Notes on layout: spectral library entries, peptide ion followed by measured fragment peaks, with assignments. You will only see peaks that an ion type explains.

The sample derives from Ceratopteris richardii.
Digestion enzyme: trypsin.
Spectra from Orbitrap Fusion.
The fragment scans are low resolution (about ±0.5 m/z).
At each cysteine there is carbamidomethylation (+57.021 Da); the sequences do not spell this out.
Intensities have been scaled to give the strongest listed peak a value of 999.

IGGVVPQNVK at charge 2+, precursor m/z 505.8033
{585.32, 999} (y5),
{426.18, 719} (b5),
{747.37, 688} (b8-H2O),
{684.40, 615} (y6),
{634.25, 569} (b7-NH3),
{586.31, 361} (y5 isotope),
{748.46, 349} (b8-H2O isotope),
{327.19, 309} (b4),
{299.23, 216} (a4),
{685.37, 171} (y6 isotope),
{897.48, 170} (y9),
{840.51, 149} (y8),
{783.45, 146} (y7)
Probability correct: 99%